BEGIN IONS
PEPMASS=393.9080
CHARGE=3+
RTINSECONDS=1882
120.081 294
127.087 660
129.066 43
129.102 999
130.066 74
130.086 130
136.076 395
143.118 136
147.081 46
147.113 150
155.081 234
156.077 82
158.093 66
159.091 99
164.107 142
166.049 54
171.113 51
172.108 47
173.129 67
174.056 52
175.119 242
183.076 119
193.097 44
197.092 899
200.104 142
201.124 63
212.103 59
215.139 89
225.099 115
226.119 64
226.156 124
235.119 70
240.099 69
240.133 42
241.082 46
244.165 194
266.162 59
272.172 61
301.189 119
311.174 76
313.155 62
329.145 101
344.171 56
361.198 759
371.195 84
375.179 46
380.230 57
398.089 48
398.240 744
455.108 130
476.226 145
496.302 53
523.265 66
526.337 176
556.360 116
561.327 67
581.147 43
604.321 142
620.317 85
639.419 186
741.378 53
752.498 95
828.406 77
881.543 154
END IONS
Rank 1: VAQEILKPGPK
Certainty: fairly confident
Other candidates: -
Mods: none
Formula: C54H94N14O15
Calculated monoisotopic mass: 1178.7023 Da
Bonds covered: 9 of 10
Residues whose order the peaks leave open: V1-A2
Annotated peaks:
- y1-H2O+, 129.102
- y1-NH3+, 130.086
- a2+, 143.118
- y1+, 147.113
- b2+, 171.113
- y2-H2O+, 226.156
- y2+, 244.165
- y3+, 301.189
- AQE internal, 329.145
- QEI internal, 371.195
- y4-H2O+, 380.230
- y4+, 398.240
- y9-H2O++, 496.302
- y5+, 526.337
- y6+, 639.419
- y7+, 752.498
- y8+, 881.543

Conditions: Recorded for this sample: material: conidial surface peptides (trypsin shaving); medium: potato dextrose agar. Digestion of the proteins employed trypsin. Source instrument: Q Exactive HF.